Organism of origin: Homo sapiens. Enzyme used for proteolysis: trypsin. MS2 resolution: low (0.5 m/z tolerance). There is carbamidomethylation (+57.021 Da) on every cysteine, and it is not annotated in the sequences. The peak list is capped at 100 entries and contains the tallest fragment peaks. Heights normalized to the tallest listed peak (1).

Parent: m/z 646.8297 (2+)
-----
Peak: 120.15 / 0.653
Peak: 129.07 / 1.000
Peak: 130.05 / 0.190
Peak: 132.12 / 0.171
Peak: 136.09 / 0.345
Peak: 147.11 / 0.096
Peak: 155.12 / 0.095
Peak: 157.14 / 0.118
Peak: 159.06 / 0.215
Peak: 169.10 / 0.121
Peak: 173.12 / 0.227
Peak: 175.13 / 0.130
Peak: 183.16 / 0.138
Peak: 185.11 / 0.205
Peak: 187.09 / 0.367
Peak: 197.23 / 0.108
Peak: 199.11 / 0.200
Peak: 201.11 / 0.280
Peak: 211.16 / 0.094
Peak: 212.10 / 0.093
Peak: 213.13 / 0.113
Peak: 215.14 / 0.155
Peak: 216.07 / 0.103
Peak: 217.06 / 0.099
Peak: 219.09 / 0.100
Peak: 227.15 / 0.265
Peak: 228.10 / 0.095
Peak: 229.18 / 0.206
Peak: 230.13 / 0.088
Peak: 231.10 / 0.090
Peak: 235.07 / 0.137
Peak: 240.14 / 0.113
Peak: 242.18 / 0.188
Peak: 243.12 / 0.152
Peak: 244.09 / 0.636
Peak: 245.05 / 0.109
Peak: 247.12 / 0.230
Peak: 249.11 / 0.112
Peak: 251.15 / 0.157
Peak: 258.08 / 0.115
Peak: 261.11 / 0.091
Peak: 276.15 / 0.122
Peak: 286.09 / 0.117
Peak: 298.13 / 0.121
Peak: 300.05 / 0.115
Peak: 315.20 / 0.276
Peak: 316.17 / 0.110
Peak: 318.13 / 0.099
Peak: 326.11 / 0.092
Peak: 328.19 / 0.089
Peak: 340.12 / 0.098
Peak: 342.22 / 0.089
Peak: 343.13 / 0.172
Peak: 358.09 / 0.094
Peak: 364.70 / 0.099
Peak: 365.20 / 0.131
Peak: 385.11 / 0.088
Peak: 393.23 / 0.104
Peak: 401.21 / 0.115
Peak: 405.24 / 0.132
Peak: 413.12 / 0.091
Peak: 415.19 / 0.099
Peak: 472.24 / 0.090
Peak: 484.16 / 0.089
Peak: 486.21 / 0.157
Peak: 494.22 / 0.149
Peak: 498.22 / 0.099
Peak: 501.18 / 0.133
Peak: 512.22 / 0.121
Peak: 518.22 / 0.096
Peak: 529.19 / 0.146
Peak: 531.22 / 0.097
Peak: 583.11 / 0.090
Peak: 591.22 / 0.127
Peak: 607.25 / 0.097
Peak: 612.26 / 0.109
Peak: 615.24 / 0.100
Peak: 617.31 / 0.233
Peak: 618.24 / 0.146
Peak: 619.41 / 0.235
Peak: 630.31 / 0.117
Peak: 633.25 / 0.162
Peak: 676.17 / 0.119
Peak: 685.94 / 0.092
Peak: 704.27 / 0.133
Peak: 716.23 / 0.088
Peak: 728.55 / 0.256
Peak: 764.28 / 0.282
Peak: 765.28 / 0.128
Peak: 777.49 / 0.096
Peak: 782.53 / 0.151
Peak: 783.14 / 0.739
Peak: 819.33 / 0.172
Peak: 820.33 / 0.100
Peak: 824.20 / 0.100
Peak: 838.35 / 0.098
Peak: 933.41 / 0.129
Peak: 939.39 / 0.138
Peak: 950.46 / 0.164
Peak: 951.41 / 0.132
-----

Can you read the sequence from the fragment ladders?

The 2+ precursor at m/z 646.8297 corresponds to a neutral mass of 1291.645 Da.

Take water plus a proton (19.018) as the start and read the y series from the C-terminus:
y1 132.12: +113.10 = L/I
y2 247.12: +115.00 = D
y ion 617.31: +370.19 = a gap, left open
y ion 950.46: +333.15 = a gap that could be F + W, or M(+15.99) + W
Taking the last y ion from MH+ leaves 342.19 = a gap that could be R + W

For the b series, read from the N-terminus and start from a proton (1.007):
b ion 129.07: +128.06 = a gap that could be K/Q, or A + G
b ion 244.09: +115.02 = D
b ion 343.13: +99.04 = V
b ion 529.19: +186.06 = W
b ion 933.41: +404.22 = a gap, left open
Between the last b ion and the whole peptide (MH+ - H2O): 341.23 = a gap, left open

Across the two ladders, b 529.19 to the complement of y 617.31: 147.16 = F
Across the two ladders, b 933.41 to the complement of y 617.31: 257.06 = a gap that could be A + W, or C(+57.02) + P, or E + K/Q, or R + T
Across the two ladders, b 933.41 to the complement of y 247.12: 113.13 = L/I

What the steps support is <gap 128.06>DVWF<gap 257.06>LDL; they leave the rest open. L = Leu or Ile.

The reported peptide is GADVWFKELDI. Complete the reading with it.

128.06 = GA (calculated 128.059)
257.06 = KE (calculated 257.138)
Calculated mass 1291.645 Da; observed 1291.645 Da.

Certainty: confident, 99%
Marked peaks:
F immonium: 120.15
b_2: 129.07
y_1: 132.12
W immonium: 159.06
b_3: 244.09
y_2: 247.12
y_3-H2O: 342.22
b_4: 343.13
b_5: 529.19
y_5: 617.31
b_8: 933.41
y_7: 950.46